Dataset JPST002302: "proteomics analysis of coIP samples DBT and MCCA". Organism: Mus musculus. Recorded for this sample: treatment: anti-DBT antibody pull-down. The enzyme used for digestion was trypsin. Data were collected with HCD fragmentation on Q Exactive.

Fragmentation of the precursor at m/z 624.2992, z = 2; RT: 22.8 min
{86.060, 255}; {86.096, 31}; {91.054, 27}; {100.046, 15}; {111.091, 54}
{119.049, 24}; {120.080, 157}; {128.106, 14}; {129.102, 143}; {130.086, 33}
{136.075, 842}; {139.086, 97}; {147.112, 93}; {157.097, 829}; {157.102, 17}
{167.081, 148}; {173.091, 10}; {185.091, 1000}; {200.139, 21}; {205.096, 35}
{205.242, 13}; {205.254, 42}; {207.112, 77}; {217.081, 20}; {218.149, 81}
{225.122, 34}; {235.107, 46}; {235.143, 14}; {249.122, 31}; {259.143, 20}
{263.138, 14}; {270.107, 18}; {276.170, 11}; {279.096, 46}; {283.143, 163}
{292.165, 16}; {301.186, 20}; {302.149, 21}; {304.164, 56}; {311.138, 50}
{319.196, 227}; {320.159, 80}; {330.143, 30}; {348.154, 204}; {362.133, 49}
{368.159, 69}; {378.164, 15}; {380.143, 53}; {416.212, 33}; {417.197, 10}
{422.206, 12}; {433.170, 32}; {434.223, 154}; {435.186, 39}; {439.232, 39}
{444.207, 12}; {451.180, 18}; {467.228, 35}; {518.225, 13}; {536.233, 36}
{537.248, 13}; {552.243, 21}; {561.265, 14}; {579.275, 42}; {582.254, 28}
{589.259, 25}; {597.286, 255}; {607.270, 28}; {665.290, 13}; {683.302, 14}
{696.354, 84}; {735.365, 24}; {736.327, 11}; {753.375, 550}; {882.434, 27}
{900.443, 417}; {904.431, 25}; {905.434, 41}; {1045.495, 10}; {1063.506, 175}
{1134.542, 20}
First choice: (ac)-AAYFGVYDTAK (prob. 85%); other (prob. 15%)
Mods: acetylation on the N-terminus
Cleavages seen: 10 of 10
From protein: ADP/ATP translocase 1 (Slc25a4, P48962)
Location: 189-199
Taxon: Mus musculus
What each peak is:
86.06 a1+
120.08 immonium F
129.10 y1-H2O+
130.09 y1-NH3+
136.08 immonium Y
147.11 y1+
157.10 a2+
167.08 b2-H2O+
173.09 internal TA
185.09 b2+
200.14 y2-H2O+
205.10 internal FG
207.11 internal AY-CO
217.08 internal DT
218.15 y2+
235.11 internal AY
235.14 internal VY-CO
263.14 internal VY
279.10 internal YD
283.14 internal YF-CO
301.19 y3-H2O+
304.16 internal FGV
311.14 internal YF
319.20 y3+
320.16 a3+
330.14 b3-H2O+
348.15 b3+
362.13 internal YDT-H2O
368.16 internal YFG
378.16 internal VYD
380.14 internal YDT
416.21 y4-H2O+
417.20 y4-NH3+
434.22 y4+
435.19 internal GVYD
451.18 internal YDTA
467.23 internal YFGV
552.24 b5+
579.28 y5-H2O+
597.29 y5+
696.35 y6+
735.37 y7-H2O+
753.38 y7+
882.43 y8-H2O+
900.44 y8+
1045.50 y9-H2O+
1063.51 y9+
1134.54 y10+